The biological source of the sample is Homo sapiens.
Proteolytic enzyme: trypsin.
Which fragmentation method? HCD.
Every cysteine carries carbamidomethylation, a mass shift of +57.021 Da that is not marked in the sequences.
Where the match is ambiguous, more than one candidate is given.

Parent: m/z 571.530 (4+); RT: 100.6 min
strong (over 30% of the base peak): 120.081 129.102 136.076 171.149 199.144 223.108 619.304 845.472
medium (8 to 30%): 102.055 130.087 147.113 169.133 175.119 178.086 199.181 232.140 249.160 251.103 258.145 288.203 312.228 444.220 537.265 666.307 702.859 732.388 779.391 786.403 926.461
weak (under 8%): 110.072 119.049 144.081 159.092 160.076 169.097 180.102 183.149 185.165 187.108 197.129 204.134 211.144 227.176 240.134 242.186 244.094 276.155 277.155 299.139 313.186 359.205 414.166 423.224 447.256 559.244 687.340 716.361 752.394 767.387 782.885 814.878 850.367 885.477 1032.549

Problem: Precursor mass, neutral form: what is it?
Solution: Computed: 2282.091 Da. Method: (m/z − 1.00728) × 4.

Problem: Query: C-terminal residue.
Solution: K (lysine).

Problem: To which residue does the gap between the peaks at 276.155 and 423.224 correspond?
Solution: The separation is 147.069, consistent with phenylalanine (F) at residue mass 147.068.

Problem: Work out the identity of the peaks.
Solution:
m/z 102.055: imm(E)
m/z 120.081: imm(F)
m/z 129.102: y1-H2O
m/z 130.087: y1-NH3
m/z 136.076: imm(Y)
m/z 147.113: y1
m/z 223.108: a2
m/z 251.103: b2
m/z 258.145: y2-H2O
m/z 276.155: y2
m/z 313.186: int(KPS)
m/z 414.166: b3
m/z 423.224: y3
m/z 537.265: y4
m/z 666.307: y5
m/z 752.394: b6
m/z 779.391: y6
m/z 782.885: y13-CH4SO²⁺
m/z 814.878: y13²⁺
m/z 926.461: y7

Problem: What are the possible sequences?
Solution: SYYLKPSKM(ox)NEFLENFEK
P(correct): 0.99

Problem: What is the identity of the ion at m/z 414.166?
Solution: m/z 414.166 is assigned as b3, that is, the first 3 residues (SYY), charge 1+.

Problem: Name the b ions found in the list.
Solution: b2, b3 and b6.

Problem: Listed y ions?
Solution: y1, y2, y3, y4, y5, y6, y7 and y13.